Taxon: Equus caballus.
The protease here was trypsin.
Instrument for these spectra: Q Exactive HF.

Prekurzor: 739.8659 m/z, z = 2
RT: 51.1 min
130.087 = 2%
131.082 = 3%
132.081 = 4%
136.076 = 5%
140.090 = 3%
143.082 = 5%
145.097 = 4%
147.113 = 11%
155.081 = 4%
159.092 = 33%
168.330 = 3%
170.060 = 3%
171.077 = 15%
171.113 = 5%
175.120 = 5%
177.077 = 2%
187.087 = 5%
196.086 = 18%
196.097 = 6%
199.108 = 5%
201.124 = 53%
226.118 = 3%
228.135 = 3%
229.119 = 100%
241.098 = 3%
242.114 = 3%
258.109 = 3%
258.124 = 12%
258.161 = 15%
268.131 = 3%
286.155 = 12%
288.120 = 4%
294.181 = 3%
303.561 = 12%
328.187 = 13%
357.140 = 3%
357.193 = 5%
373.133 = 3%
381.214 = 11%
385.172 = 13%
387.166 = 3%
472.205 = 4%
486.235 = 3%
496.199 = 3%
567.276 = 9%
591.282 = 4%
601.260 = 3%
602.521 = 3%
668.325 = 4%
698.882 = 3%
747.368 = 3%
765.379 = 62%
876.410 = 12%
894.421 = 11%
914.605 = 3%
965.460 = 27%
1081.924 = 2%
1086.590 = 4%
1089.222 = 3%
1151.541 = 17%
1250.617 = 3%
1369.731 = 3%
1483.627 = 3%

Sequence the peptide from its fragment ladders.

The uncharged mass of the precursor at m/z 739.8659 (2+) is 1477.717 Da.

The y series goes from the C-terminus, and its starting value is water plus a proton (19.018):
y1 147.113: +128.095 = K
y2 294.181: +147.068 = F
y3 381.214: +87.033 = S
y(n) 567.276: +186.062 = perhaps W, or A + D, or E + G (order unknown)
y(n) 668.325: +101.049 = T
y(n) 765.379: +97.054 = P
y(n) 894.421: +129.042 = perhaps E
y(n) 965.460: +71.039 = A
y(n) 1151.541: +186.081 = W
y(n) 1250.617: +99.076 = V
Delta mass, final y ion to intact peptide (MH+): 228.11 = perhaps D + L/I, or E + V, or M + P (order unknown)

From a start of one proton (1.007), the b ions read from the N-terminal end:
b2 229.119: +228.112 = perhaps D + L/I, or E + V, or M + P (order unknown)
b3 328.187: +99.068 = V

Combined: <228.112>VWA<129.042>PT<186.062>SFK. These steps give only the mass of each gap.

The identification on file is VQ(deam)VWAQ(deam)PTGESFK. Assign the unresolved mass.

Gap 228.112 -> VQ(deam) (228.111)
Gap 129.042 -> Q(deam) (129.043)
Gap 186.062 -> GE (186.064)
The peptide's calculated mass is 1477.709 Da.

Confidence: confident, 99%
Annotated peaks: [(229.119, "b2"), (765.379, "y7"), (201.124, "a2"), (159.092, "imm(W)"), (965.460, "y9"), (1151.541, "y10"), (258.161, "VW-CO internal"), (328.187, "b3"), (385.172, "Q(deam)PTG internal"), (876.410, "y8-H2O"), (258.124, "WA internal"), (286.155, "VW internal"), (894.421, "y8"), (147.113, "y1"), (381.214, "y3"), (567.276, "y5"), (171.113, "PT-CO internal"), (357.193, "VWA internal"), (199.108, "PT internal"), (668.325, "y6"), (288.120, "TGE internal"), (472.205, "PTGES internal"), (1250.617, "y11"), (387.166, "WAQ(deam) internal"), (294.181, "y2"), (747.368, "y7-H2O"), (486.235, "Q(deam)VWA internal"), (130.087, "y1-NH3")]